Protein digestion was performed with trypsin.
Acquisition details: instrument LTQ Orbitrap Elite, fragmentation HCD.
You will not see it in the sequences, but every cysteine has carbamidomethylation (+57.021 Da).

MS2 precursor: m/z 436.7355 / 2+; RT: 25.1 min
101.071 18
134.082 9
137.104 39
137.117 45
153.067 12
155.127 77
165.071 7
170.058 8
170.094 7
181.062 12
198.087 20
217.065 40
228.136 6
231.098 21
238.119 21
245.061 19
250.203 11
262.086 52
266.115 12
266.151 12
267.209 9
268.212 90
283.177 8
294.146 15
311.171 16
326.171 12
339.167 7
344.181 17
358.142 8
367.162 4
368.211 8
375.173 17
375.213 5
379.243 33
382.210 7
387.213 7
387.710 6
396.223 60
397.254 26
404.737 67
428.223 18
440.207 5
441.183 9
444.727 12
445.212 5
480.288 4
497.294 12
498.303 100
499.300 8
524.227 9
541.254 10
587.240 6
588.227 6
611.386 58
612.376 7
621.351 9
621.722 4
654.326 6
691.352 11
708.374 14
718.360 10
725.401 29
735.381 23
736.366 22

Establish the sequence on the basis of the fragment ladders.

The precursor, m/z 436.7355 with charge state 2+, has neutral mass 871.456 Da.

The y series goes from the C-terminus, and its starting value is water plus a proton (19.018):
y1 155.127: +136.109 = K(+8.01)
y2 268.212: +113.085 = L/I
y3 397.254: +129.042 = E
y4 498.303: +101.049 = T
y5 611.386: +113.083 = L/I
Between the last y ion and the whole peptide (MH+): 261.08 = a gap (could be C(+57.02) + T, or M(+15.99) + N, in either order)

For the b series, read from the N-terminus and start from a proton (1.007):
b2 262.086: +261.079 = a gap (could be C(+57.02) + T, or M(+15.99) + N, in either order)
b3 375.173: +113.087 = L/I

Sequence with mass gaps: <261.079>LTELK(+8.01). Mass does not tell L from I, so L stands for either.

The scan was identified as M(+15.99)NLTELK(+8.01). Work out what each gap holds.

Gap 261.079 -> M(+15.99)N (261.078)
Its calculated mass is 871.456 Da, and the precursor gives 871.456.

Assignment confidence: 0.98
Peak annotations: 155.127 y1, 268.212 y2, 397.254 y3, 498.303 y4, 611.386 y5, 262.086 b2, 375.173 b3, 137.117 y1-18, 250.203 y2-18, 379.243 y3-18, 480.288 y4-18, 198.087 b2-64, 245.061 b2-17, 311.171 b3-64, 358.142 b3-17, 404.737 parent-64^2, 428.223 parent-17^2, 228.136 int(NL), 231.098 int(TE), 326.171 int(LTE-18), 344.181 int(LTE), 499.300 y4 13C